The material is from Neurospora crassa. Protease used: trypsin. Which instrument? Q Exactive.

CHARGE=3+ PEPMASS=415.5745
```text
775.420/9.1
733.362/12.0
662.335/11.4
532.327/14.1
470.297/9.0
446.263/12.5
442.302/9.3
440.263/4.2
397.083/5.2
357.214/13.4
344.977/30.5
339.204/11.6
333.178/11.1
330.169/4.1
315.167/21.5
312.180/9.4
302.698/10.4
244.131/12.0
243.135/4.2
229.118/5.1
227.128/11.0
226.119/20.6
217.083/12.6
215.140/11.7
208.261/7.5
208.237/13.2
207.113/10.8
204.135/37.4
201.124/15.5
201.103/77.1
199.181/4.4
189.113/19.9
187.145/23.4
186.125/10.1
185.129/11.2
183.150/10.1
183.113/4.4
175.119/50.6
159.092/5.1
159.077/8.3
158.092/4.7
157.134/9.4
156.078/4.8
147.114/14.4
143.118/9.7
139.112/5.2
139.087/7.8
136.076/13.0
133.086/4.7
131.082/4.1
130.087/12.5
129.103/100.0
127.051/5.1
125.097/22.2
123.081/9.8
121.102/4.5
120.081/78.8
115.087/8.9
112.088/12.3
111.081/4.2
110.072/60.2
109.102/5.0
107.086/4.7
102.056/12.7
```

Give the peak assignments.
147.114 [y1 +K] | 204.135 [y2 +G] | 333.178 [y3 +E] | 446.263 [y4 +L] | 662.335 [y6 +SE] | 775.420 [y7 +I] | 229.118 [b2 +LD] | 357.214 [b3 +K] | 470.297 [b4 +L] | 129.103 [y1-H2O] | 130.087 [y1-NH3] | 186.125 [y2-H2O] | 315.167 [y3-H2O] | 339.204 [b3-H2O] | 201.124 [a2] | 442.302 [a4] | 102.056 [Imm-E]

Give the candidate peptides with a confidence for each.
1) LDKLISELEGK 99%

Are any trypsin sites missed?
1; cleavage was missed after K3.